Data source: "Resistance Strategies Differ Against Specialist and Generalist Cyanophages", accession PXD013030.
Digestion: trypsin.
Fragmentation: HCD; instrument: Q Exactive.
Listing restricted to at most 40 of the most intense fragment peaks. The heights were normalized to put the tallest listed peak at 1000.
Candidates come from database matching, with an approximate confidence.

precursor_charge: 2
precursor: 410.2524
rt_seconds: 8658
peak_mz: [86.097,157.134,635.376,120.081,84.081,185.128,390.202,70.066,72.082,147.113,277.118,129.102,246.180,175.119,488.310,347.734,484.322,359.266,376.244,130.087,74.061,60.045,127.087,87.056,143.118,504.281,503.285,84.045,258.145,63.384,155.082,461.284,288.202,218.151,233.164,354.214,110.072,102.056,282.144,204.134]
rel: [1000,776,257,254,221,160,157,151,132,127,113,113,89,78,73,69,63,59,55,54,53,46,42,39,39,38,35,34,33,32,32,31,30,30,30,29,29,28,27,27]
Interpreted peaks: 147.113: y1+ +K, 246.180: y2+ +V, 359.266: y3+ +L, 488.310: y4+ +E, 635.376: y5+ +F, 185.128: b2+ +AL, 129.102: y1-H2O+, 130.087: y1-NH3+, 157.134: a2+, 277.118: int. FE, 390.202: int. LFE, 503.285: int. LFEL, 72.082: Imm-V, 84.045: Imm-E-H2O, 84.081: Imm-K-NH3, 86.097: Imm-L/I, 102.056: Imm-E, 120.081: Imm-F
Best match: ALFELVK
Assignment confidence: secure, 99%
PTMs: none
Mass error: +0.1 ppm
Explained intensity: 79%
Backbone bonds with an ion: 5 of 6
Measured neutral mass: 818.490 Da
Cleavage: one end was not made by the enzyme